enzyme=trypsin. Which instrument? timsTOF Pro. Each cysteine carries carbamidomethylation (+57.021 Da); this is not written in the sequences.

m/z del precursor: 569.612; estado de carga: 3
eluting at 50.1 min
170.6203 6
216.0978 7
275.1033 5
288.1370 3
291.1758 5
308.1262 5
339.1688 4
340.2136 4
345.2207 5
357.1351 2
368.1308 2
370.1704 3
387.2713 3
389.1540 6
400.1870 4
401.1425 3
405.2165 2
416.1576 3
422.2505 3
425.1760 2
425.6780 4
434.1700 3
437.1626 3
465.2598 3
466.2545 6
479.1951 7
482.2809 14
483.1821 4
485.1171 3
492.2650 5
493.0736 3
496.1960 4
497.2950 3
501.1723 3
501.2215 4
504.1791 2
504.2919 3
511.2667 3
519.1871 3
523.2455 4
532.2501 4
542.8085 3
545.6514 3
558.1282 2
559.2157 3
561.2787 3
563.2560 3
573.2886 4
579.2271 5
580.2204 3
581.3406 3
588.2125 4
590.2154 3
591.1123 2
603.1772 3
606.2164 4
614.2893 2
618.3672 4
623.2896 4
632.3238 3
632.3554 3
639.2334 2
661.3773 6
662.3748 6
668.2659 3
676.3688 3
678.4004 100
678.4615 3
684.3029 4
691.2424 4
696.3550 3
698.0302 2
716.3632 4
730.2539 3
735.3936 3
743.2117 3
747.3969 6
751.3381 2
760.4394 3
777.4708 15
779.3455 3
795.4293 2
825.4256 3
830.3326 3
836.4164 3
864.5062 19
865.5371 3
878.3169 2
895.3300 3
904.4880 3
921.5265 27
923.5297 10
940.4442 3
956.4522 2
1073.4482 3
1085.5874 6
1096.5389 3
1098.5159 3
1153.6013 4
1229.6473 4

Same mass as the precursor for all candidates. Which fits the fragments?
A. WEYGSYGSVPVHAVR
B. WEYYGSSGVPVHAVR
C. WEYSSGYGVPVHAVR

The answer is A, WEYGSYGSVPVHAVR. Matched ions (b and y): 11 for A, 9 for B and 8 for C.

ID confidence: 0.99
Ions assigned:
  678.40 y6
  921.53 y9
  864.51 y8
  777.47 y7
  482.28 y4
  479.20 b3
  661.38 y6-NH3
  291.18 y5^2
  345.22 y3
  1153.60 y11-H2O
  504.29 int(PVHAV)
  696.36 y13^2
  760.44 y7-NH3
  542.81 y10^2
  437.16 int(EYGS)
  465.26 y4-NH3
  581.34 y5
  288.14 a2
  904.49 y9-NH3